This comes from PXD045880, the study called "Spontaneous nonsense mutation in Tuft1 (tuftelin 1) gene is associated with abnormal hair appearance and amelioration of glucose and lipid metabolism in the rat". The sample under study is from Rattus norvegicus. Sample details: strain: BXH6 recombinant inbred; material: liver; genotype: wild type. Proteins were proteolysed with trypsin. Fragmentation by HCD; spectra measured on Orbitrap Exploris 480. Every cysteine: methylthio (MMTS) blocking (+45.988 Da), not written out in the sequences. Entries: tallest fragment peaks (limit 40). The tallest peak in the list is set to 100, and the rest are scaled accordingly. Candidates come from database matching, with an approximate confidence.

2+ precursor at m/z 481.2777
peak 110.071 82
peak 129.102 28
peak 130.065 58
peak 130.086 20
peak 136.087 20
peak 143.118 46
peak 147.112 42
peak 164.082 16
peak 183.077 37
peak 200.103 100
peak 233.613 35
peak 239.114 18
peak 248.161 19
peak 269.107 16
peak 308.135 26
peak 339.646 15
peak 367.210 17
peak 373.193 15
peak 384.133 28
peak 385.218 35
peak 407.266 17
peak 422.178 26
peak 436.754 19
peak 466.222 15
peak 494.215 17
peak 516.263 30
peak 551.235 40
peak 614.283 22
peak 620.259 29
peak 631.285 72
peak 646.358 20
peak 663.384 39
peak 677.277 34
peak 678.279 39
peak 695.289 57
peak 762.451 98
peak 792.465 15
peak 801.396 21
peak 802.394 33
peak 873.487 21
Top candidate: AQVQQFLK, probability 0.98
Molecular formula: C44H72N12O12
Calculated monoisotopic mass: 960.5393 Da
Precursor error: +1.6 ppm
Share of listed intensity explained: 31%
Bonds covered: 4 of 7
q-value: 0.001
Measured neutral mass: 960.541 Da
Residues the ladder does not order: A1-Q2, F6-L7
Fragment ions: [(147.11, "y1"), (407.27, "y3"), (663.38, "y5"), (762.45, "y6"), (200.10, "b2"), (129.10, "y1-18"), (130.09, "y1-17"), (646.36, "y5-17"), (873.49, "y7-17"), (183.08, "b2-17")]